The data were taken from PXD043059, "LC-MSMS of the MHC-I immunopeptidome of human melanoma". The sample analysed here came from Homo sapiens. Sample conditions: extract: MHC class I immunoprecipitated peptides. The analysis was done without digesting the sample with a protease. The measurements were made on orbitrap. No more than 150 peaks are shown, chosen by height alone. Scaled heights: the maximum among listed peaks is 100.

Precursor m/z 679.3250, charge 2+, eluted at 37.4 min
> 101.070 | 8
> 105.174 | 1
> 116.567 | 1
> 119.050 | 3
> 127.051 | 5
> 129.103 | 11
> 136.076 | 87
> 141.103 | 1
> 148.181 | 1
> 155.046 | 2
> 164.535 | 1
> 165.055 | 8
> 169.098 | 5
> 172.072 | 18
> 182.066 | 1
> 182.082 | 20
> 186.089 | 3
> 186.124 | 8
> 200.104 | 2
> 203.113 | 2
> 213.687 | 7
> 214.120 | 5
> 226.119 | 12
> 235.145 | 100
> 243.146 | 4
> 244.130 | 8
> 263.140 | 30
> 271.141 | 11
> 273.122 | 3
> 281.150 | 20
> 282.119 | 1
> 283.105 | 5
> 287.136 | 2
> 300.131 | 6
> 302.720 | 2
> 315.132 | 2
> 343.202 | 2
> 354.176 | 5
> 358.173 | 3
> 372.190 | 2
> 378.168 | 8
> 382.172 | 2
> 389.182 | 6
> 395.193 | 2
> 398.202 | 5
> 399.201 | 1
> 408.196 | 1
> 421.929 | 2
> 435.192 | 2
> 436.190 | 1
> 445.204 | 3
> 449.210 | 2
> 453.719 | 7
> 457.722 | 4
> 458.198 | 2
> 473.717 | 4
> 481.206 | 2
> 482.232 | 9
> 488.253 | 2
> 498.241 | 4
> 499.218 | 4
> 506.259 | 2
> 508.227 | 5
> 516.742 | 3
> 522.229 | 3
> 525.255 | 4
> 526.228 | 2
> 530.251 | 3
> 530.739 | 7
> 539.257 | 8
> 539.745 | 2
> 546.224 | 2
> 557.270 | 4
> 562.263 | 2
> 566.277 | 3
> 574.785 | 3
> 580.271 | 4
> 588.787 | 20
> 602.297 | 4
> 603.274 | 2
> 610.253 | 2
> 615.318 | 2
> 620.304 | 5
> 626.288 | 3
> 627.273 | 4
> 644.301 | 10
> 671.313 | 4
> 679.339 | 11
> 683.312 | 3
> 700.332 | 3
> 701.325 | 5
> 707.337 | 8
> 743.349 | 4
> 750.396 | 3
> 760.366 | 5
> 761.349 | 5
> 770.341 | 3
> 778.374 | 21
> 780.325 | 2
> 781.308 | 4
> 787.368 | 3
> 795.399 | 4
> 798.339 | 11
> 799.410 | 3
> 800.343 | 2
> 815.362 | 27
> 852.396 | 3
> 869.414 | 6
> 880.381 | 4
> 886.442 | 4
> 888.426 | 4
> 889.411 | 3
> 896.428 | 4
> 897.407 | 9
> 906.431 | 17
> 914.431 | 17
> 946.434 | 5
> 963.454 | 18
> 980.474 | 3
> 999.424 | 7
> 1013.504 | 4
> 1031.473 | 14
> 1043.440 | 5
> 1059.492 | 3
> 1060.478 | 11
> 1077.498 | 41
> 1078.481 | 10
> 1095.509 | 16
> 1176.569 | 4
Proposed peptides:
1. YVDKNSAQGNVY (very strong, 99%)
Mods: none | Elemental formula: C59H88N16O21 | Monoisotopic mass: 1356.6310 Da | Precursor error: +3.3 ppm | Backbone bonds with an ion: 10 of 11 | Protein's organism: Homo sapiens | Neutral mass: 1356.635 Da
Peak labels: 101.07 (imm(Q)) | 136.08 (imm(Y)) | 172.07 (internal GN) | 182.08 (y1) | 186.09 (internal QG) | 186.12 (internal NV-CO) | 200.10 (internal AQ) | 214.12 (internal NV) | 235.15 (a2) | 243.15 (internal KN) | 244.13 (internal DK) | 263.14 (b2) | 271.14 (internal GNV) | 273.12 (internal NSA) | 281.15 (y2) | 287.14 (internal SAQ) | 300.13 (internal QGN) | 354.18 (b6++) | 358.17 (internal DKN) | 378.17 (b3) | 395.19 (y3) | 399.20 (internal QGNV) | 435.19 (y4-NH3) | 445.20 (b8-NH3++) | 453.72 (b8++) | 473.72 (b9-NH3++) | 482.23 (b9++) | 488.25 (b4-H2O) | 506.26 (b4) | 530.25 (b10-H2O++) | 530.74 (b10-NH3++) | 539.26 (b10++) | 539.75 (y10-NH3++) | 580.27 (y5) | 588.79 (b11++) | 602.30 (b5-H2O) | 603.27 (b5-NH3) | 620.30 (b5) | 679.34 (a6) | 707.34 (b6) | 760.37 (b7-H2O) | 761.35 (b7-NH3) | 778.37 (b7) | 852.40 (y8) | 888.43 (b8-H2O) | 889.41 (b8-NH3) | 906.43 (b8) | 946.43 (b9-NH3) | 963.45 (b9) | 980.47 (y9) | 1059.49 (b10-H2O) | 1060.48 (b10-NH3) | 1077.50 (b10) | 1078.48 (y10-NH3) | 1095.51 (y10) | 1176.57 (b11)